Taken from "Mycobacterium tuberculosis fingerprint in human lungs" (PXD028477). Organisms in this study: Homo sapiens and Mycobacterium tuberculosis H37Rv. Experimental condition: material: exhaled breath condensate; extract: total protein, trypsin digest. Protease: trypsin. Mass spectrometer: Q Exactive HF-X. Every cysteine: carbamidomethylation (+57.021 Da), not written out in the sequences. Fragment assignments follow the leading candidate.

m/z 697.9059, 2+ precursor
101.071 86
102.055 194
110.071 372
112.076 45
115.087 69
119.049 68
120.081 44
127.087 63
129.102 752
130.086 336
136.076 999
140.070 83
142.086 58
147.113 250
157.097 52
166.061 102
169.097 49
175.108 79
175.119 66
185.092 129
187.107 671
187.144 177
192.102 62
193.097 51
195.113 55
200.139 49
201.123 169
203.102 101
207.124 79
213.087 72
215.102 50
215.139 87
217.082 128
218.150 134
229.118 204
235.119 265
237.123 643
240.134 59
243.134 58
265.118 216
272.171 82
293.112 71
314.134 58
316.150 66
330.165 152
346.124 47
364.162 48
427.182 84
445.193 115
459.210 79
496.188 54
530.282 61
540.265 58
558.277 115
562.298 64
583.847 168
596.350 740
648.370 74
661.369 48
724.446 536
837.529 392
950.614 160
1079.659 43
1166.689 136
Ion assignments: y(1) = 175.12 | y(2) = 272.17 | y(5) = 596.35 | y(6) = 724.45 | y(7) = 837.53 | y(8) = 950.61 | y(9) = 1079.66 | y(10) = 1166.69 | y(10)^2+ = 583.85 | y(11)^2+ = 648.37 | b(2) = 229.12 | b(3) = 316.15 | b(4) = 445.19 | b(5) = 558.28 | b(4)-H2O = 427.18 | b(5)-H2O = 540.27 | a(2) = 201.12 | a(5) = 530.28 | int SEL = 330.17 | int ESE = 346.12 | int ESEL = 459.21 | imm. E = 102.06
Candidate: VESELIKPINPR (prob. 99%)
Modifications: none | Molecular formula: C62H107N17O19 | Monoisotopic mass: 1393.7929 Da | Explained intensity: 35% | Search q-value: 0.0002 | From protein: Vitamin K-dependent protein S (PROS1, P07225) | Observed mass: 1393.797 Da | Stretches of unproven order: P8-N10